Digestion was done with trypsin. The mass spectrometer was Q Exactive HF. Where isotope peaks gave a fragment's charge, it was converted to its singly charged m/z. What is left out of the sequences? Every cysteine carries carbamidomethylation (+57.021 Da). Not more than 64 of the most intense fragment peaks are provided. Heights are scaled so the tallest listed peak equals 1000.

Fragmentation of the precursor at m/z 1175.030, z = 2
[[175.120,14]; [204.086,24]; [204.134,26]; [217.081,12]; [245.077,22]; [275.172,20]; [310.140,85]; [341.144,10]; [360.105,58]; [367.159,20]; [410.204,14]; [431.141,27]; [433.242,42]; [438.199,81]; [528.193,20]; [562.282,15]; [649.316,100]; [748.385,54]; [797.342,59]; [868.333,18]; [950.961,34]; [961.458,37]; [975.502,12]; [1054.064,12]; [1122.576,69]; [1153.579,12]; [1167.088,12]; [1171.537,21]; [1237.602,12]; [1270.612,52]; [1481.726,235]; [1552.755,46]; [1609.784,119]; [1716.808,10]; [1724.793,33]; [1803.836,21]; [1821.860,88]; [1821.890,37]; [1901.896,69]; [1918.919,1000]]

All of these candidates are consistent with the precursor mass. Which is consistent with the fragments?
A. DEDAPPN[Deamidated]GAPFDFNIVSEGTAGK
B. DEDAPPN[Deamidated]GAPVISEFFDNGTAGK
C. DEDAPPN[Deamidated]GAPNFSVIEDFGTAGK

A, peptide DEDAPPN[Deamidated]GAPFDFNIVSEGTAGK.

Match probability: 98%
Annotated peaks: 204.134 (y2) | 275.172 (y3) | 433.242 (y5) | 562.282 (y6) | 649.316 (y7) | 748.385 (y8) | 975.502 (y10) | 1122.576 (y11) | 1237.602 (y12) | 1481.726 (y14) | 1552.755 (y15) | 1609.784 (y16) | 1821.860 (y18) | 1918.919 (y19) | 245.077 (b2) | 360.105 (b3) | 431.141 (b4) | 528.193 (b5) | 868.333 (b9) | 1803.836 (y18-H2O) | 1901.896 (y19-NH3) | 950.961 (y19-H2O++) | 217.081 (a2) | 310.140 (int(PPN[Deamidated])) | 341.144 (int(PN[Deamidated]GA)) | 367.159 (int(PPN[Deamidated]G)) | 438.199 (int(PPN[Deamidated]GA))